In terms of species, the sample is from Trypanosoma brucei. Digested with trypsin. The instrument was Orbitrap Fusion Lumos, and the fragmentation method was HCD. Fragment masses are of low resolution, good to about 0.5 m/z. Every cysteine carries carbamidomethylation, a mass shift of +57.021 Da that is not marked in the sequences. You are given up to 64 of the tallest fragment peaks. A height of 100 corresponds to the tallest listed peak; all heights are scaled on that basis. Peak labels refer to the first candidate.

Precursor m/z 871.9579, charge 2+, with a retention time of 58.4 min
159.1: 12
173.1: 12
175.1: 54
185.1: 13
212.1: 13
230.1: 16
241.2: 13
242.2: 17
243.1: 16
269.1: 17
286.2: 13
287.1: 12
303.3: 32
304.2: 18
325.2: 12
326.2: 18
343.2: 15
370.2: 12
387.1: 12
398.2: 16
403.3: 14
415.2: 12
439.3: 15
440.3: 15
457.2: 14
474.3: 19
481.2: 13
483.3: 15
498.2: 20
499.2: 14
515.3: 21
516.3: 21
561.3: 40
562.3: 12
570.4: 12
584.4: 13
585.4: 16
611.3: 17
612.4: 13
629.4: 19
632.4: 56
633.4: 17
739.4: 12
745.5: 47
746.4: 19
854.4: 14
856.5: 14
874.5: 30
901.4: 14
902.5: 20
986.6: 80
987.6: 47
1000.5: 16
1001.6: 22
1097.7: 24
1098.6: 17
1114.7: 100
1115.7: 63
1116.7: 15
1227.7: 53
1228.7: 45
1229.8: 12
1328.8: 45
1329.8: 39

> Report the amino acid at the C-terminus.
R (arginine).

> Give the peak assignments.
175.1 -> y1, 403.3 -> y3, 474.3 -> y4, 561.3 -> y5, 632.4 -> y6, 745.5 -> y7, 986.6 -> y9, 1114.7 -> y10, 1227.7 -> y11, 1328.8 -> y12, 173.1 -> b2, 230.1 -> b3, 287.1 -> b4, 415.2 -> b5, 516.3 -> b6, 629.4 -> b7, 457.2 -> y4-NH3, 856.5 -> y8-NH3, 1097.7 -> y10-NH3, 212.1 -> b3-H2O, 269.1 -> b4-H2O, 398.2 -> b5-NH3, 498.2 -> b6-H2O, 611.3 -> b7-H2O, 739.4 -> b8-H2O, 387.1 -> a5, 562.3 -> y5 M+1, 633.4 -> y6 M+1, 746.4 -> y7 M+1, 987.6 -> y9 M+1, 1098.6 -> y10-NH3 M+1, 1115.7 -> y10 M+1, 1228.7 -> y11 M+1, 1329.8 -> y12 M+1

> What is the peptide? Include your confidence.
GDGGQTLQLQLASALDR, 99%

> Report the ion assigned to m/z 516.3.
Ion b6 is the peak at m/z 516.3: the first 6 residues (GDGGQT), charge 1+.

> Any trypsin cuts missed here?
None.

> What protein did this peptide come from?
Uncharacterized protein (Tb04.5D20.670, Q57US3), residues 59 to 75.